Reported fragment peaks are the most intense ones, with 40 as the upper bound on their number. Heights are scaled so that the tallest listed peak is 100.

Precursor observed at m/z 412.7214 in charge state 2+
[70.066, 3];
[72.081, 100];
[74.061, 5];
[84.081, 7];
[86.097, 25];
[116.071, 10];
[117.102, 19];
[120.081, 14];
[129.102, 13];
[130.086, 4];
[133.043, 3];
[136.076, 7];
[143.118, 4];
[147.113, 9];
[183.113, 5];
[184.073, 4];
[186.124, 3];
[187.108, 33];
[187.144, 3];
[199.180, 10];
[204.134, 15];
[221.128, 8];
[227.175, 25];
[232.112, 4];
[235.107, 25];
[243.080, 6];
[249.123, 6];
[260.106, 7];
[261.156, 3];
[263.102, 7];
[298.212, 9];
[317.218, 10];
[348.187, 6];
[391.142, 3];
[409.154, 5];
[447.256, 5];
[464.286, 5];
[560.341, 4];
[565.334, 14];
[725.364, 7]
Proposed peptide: VC(+57.02)TFLGK (prob. 0.50); VC(+57.02)TFIGK (prob. 0.50)
Leucine and isoleucine cannot be told apart here.
Neutral mass: 823.428 Da
Assignments (first sequence): 147.113 y1 +K, 204.134 y2 +G, 317.218 y3 +L, 464.286 y4 +F, 565.334 y5 +T, 725.364 y6 +C(+57.02), 260.106 b2 +VC(+57.02), 129.102 y1-H2O, 130.086 y1-NH3, 186.124 y2-H2O, 187.108 y2-NH3, 447.256 y4-NH3, 232.112 a2, 221.128 TF-CO internal, 249.123 TF internal, 391.142 C(+57.02)TF-H2O internal, 409.154 C(+57.02)TF internal, 72.081 immonium V, 74.061 immonium T, 84.081 immonium K-NH3, 86.097 immonium L/I, 120.081 immonium F, 133.043 immonium C(cam)

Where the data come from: Organism: Porites lobata. Sample details: material: coral fragment; extract: host S9 post-mitochondrial protein fraction, tryptic digest. For digestion, trypsin was used. Spectra were recorded on Q Exactive using HCD fragmentation.